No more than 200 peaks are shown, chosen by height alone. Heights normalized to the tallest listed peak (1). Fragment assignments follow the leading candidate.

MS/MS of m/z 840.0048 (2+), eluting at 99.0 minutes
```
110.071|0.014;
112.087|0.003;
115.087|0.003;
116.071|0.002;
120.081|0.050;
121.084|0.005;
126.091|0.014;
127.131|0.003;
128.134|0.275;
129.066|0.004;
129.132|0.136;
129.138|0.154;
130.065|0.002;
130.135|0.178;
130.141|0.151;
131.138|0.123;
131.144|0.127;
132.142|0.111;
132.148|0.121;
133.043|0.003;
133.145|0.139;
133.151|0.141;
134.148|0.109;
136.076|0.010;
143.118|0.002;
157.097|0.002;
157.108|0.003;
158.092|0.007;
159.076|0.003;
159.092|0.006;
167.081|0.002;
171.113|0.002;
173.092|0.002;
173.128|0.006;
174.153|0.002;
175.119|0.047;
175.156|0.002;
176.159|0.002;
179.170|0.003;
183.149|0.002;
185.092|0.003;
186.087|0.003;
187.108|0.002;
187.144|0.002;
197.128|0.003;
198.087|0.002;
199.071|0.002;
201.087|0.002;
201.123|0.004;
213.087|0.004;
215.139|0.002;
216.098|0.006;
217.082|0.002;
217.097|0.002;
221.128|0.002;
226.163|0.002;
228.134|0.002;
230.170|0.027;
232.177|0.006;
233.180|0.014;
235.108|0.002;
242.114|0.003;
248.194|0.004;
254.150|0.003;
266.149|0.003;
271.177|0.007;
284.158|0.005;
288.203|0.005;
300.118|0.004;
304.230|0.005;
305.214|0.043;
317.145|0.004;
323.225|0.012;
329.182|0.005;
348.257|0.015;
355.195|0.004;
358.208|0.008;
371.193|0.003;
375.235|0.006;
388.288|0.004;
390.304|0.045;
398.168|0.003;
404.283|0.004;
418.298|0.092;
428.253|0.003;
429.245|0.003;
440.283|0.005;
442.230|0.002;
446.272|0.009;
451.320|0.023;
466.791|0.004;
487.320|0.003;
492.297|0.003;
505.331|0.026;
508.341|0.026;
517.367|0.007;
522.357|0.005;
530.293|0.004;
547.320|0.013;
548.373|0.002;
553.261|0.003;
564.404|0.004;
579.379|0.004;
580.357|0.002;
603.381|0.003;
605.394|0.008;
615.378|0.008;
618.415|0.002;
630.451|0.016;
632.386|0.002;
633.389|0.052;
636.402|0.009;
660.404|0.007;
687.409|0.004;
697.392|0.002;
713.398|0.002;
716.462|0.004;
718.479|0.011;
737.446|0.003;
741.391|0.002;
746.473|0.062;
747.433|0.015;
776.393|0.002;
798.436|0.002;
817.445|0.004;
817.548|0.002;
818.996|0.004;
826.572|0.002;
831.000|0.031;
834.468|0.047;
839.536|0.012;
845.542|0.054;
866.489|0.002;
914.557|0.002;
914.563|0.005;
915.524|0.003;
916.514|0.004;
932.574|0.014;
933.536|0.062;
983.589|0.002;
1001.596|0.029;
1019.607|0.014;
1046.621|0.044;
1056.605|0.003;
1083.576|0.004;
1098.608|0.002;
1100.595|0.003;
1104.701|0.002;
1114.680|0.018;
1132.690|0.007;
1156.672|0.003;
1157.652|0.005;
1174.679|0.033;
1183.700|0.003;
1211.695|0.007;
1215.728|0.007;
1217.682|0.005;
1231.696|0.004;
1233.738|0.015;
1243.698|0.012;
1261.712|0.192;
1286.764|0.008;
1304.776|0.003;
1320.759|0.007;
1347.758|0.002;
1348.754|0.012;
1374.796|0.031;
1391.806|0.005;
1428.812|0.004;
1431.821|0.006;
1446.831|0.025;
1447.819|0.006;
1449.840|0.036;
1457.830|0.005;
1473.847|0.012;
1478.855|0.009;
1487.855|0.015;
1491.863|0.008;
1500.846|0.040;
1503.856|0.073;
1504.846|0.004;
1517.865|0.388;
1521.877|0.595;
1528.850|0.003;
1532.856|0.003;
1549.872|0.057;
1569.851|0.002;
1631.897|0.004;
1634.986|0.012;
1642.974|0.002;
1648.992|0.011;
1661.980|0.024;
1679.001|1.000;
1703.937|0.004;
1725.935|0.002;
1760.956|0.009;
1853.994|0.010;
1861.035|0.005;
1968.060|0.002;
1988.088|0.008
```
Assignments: 112.087 [immonium R-NH3], 127.131 [reporter], 128.134 [reporter], 129.132 [reporter], 129.138 [reporter], 130.135 [reporter], 130.141 [reporter], 131.138 [reporter], 131.144 [reporter], 132.142 [reporter], 132.148 [reporter], 133.145 [reporter], 133.151 [reporter], 134.148 [reporter], 157.108 [y1-H2O], 158.092 [y1-NH3], 175.119 [y1], 271.177 [y2-NH3], 288.203 [y2], 305.214 [cleaved tag], 329.182 [int SQI], 358.208 [y3-NH3], 375.235 [y3], 390.304 [a1], 418.298 [b1], 428.253 [int SQIV], 429.245 [y4-NH3], 446.272 [y4], 487.320 [b2-H2O], 505.331 [b2], 530.293 [y5-NH3], 547.320 [y5], 605.394 [a3], 615.378 [b3-H2O], 633.389 [b3], 660.404 [y6], 718.479 [a4], 746.473 [b4], 747.433 [y7], 817.445 [y8-NH3], 817.548 [a5], 831.000 [precursor-H2O++], 834.468 [y8], 845.542 [b5], 914.563 [b6-H2O], 915.524 [y9-H2O], 916.514 [y9-NH3], 932.574 [b6], 933.536 [y9], 1001.596 [b7-H2O], 1019.607 [b7], 1046.621 [y10], 1104.701 [a8], 1114.680 [b8-H2O], 1132.690 [b8], 1156.672 [y11-H2O], 1157.652 [y11-NH3], 1174.679 [y11], 1215.728 [b9-H2O], 1233.738 [b9], 1243.698 [y12-H2O], 1261.712 [y12], 1286.764 [b10-H2O], 1304.776 [b10], 1391.806 [b11], 1487.855 [b12-NH3], 1679.001 [precursor]
Assignment: (+304.21)-ISQIVSSITASLR
P(correct): 0.99
Competing matches: none found
Mods: a TMTpro tag on the N-terminus
Intensity explained: 67%
Backbone bonds with an ion: 12 of 12
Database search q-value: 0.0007
Measured neutral mass: 1677.995 Da
Termini: one end was not made by the enzyme

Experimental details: This one is from Rattus norvegicus. Experimental condition: material: hippocampus; time: aged (70 weeks old at start); tmt mix: ethanol gavage and water gavage rats; fraction: 8. The proteins had been digested by trypsin. Spectra from Q Exactive HF.